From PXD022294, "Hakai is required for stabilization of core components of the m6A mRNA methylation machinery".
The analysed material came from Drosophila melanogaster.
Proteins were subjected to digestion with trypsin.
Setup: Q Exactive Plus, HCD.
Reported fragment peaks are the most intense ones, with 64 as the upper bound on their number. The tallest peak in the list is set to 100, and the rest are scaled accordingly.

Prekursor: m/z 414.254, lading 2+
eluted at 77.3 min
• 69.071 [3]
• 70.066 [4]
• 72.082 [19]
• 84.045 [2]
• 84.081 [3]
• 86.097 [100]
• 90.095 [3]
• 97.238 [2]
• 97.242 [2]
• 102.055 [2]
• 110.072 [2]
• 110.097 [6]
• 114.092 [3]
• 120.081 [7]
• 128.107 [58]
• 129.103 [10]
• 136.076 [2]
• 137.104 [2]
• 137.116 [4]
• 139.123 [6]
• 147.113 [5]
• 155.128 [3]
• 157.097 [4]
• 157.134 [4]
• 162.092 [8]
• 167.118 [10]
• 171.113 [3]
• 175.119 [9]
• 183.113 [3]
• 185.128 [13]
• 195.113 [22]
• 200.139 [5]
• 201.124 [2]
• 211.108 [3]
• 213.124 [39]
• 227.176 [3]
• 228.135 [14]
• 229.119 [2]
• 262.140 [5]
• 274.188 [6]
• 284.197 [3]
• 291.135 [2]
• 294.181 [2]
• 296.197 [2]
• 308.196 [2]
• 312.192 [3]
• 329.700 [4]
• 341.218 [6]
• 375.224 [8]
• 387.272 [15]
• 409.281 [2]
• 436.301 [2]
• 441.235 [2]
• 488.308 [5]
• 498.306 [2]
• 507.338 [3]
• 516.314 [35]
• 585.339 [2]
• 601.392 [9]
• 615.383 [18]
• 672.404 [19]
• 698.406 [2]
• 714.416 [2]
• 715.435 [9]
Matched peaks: 175.119: y1 | 274.188: y2 | 387.272: y3 | 516.314: y4 | 615.383: y5 | 308.196: y5++ | 672.404: y6 | 213.124: b2 | 312.192: b3 | 441.235: b4 | 498.306: y4-H2O | 195.113: b2-H2O | 294.181: b3-H2O | 128.107: a1 | 185.128: a2 | 284.197: a3 | 129.103: int. GV-CO | 157.097: int. GV | 201.124: int. VE-CO | 211.108: int. VE-H2O | 229.119: int. VE | 72.082: immonium V | 84.045: immonium E-H2O | 86.097: immonium L/I | 102.055: immonium E
Call: [Acetyl]-LGVEIVR
Posterior probability: 85%
Close rivals: none close
Modified residues: acetylation on the N-terminus
Calculated monoisotopic mass: 826.4913 Da
Backbone bonds with an ion: 6 of 6
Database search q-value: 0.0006
Source protein: Heat shock protein 60A (Hsp60A, O02649)
Location: 459-465
Taxon: Drosophila melanogaster
Observed mass: 826.493 Da